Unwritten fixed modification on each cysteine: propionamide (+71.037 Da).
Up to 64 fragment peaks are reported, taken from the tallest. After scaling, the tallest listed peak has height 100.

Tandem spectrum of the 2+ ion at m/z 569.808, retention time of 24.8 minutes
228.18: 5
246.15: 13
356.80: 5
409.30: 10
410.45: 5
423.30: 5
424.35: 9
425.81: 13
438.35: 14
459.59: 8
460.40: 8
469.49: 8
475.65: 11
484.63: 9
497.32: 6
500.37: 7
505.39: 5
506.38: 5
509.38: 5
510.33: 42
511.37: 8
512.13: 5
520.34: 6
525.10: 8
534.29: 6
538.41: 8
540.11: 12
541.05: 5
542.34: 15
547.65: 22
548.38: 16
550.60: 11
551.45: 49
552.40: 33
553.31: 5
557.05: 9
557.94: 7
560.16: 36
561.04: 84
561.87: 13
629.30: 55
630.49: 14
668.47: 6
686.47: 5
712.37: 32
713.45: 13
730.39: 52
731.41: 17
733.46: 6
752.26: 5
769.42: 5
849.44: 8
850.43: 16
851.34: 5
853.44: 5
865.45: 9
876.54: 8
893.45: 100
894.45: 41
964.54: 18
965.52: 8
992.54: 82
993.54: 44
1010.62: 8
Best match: RETLETYVK
ID confidence: firm
Modifications: none; Explained intensity: 59%; Measured neutral mass: 1137.601 Da; Order not fixed by the main ion series: R1-E2, T3-L4
Fragment ions:
ion	m/z
y(2)-H2O	228.18
y(2)	246.15
y(3)	409.30
b(4)	500.37
y(4)	510.33
y(4) isotope	511.37
precursor-H2O 2+	561.04
b(5)	629.30
b(5) isotope	630.49
b(6)-H2O	712.37
b(6)-H2O isotope	713.45
b(6)	730.39
b(6) isotope	731.41
y(7)	853.44
a(7)	865.45
b(7)-NH3	876.54
b(7)	893.45
b(7) isotope	894.45
y(8)-H2O or a(8)	964.54
b(8)	992.54
b(8) isotope	993.54

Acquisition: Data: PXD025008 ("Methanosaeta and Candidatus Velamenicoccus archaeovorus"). The sample: run type: fraction series; organism: Methanosaeta and Candidatus Velamenicoccus archaeovorus (enrichment culture); material: cells; medium: methanogenic medium with limonene as carbon source; extract: 10 000 S pellet (10kS cells); fraction: gel slice 02. Proteins were subjected to digestion with trypsin. Data were collected with CID fragmentation on LTQ Orbitrap Velos. Fragment masses are of low resolution, good to about 0.5 m/z.